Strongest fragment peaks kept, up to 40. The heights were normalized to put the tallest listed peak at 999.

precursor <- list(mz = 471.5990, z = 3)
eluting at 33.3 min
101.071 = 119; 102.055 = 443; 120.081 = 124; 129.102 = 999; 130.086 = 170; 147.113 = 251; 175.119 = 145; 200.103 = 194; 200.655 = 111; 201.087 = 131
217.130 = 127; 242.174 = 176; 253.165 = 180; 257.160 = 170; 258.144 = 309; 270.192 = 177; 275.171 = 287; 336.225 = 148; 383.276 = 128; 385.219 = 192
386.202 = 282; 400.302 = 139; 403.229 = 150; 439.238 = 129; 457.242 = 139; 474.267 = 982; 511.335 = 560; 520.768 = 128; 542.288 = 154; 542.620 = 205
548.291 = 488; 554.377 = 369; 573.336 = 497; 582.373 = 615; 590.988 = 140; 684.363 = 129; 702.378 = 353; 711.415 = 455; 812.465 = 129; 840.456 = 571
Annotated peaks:
ion	m/z
y1 +K	147.113
y2 +Q	275.171
y3 +Q	403.229
y4 +A	474.267
y5 +V	573.336
y6 +E	702.378
b2 +LR	270.192
b3 +L	383.276
b4 +Q	511.335
b5 +A	582.373
b6 +E	711.415
b7 +E	840.456
y1-H2O	129.102
y1-NH3	130.086
y2-H2O	257.160
y2-NH3	258.144
y3-H2O	385.219
y3-NH3	386.202
y4-NH3	457.242
y6-H2O	684.363
b2-NH3	253.165
a5	554.377
a7	812.465
internal-QA	200.103
internal-AE	201.087
Q immonium	101.071
E immonium	102.055
Call: LRLQAEEVAQQK (prob. 99%)
Modifications: none
Molecular formula: C60H105N19O20
Calculated monoisotopic mass: 1411.7783 Da
Precursor error: -2.2 ppm
Bonds covered: 10 of 11
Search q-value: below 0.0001
From protein: Plectin (Plec, Q9QXS1)
Protein positions: 1789-1800
Precursor neutral mass: 1411.775 Da

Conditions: Material from Mus musculus was analysed. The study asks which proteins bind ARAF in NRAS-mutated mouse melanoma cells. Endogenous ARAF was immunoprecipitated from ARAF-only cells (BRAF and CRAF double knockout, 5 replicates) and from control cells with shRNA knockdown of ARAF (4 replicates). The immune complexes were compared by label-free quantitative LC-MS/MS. Digested with trypsin. Acquired on Q Exactive HF-X with HCD.